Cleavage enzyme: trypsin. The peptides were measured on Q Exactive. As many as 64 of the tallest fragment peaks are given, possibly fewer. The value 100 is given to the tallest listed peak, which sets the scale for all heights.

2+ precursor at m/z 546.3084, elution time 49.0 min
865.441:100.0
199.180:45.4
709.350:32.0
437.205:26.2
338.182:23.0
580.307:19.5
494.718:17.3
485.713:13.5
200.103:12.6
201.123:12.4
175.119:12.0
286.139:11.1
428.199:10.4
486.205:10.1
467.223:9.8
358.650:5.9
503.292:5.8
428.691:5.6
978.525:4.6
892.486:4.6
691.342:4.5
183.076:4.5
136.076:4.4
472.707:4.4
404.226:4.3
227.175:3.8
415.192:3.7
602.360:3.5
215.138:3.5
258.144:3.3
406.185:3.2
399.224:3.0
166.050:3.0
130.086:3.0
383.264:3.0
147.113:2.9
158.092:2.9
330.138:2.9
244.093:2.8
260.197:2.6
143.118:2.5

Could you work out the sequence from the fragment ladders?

The precursor at m/z 546.3084, charge 2+, has a neutral mass of 1090.602 Da.

The y ladder begins at 19.018 (water plus a proton) and is read from the C-terminus:
y1 175.119: +156.101 = R
y2 338.182: +163.063 = Y
y3 467.223: +129.041 = E
y4 580.307: +113.084 = L/I
y5 709.350: +129.043 = E
y ion 865.441: +156.091 = a gap that may be R, or G + V (this step gives no order)
y ion 978.525: +113.084 = L/I
From the end of the y ladder to the whole peptide (MH+): 113.08 = L/I

We read the b series from the N-terminus, starting from a proton (1.007):
b2 227.175: +226.168 = a gap consistent with L/I + L/I
b ion 383.264: +156.089 = a gap that may be R, or G + V (this step gives no order)

That gives LL<gap 156.089>ELEYR; these steps do not settle the rest. Leu and Ile weigh the same, so both are written L.

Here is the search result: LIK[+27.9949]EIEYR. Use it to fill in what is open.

The gap of 156.089 is K[+27.9949], calculated 156.090.
Total: 1090.602 Da calculated, 1090.602 Da from the precursor.

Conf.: 90%
Interpreted peaks: {"865.44": "y6+", "199.18": "a2+", "709.35": "y5+", "338.18": "y2+", "580.31": "y4+", "175.12": "y1+", "286.14": "internal K[+27.9949]E", "467.22": "y3+", "978.53": "y7+", "691.34": "y5-H2O+", "136.08": "imm Y", "227.18": "b2+", "258.14": "internal K[+27.9949]E-CO", "399.22": "internal IK[+27.9949]E", "383.26": "b3+", "158.09": "y1-NH3+"}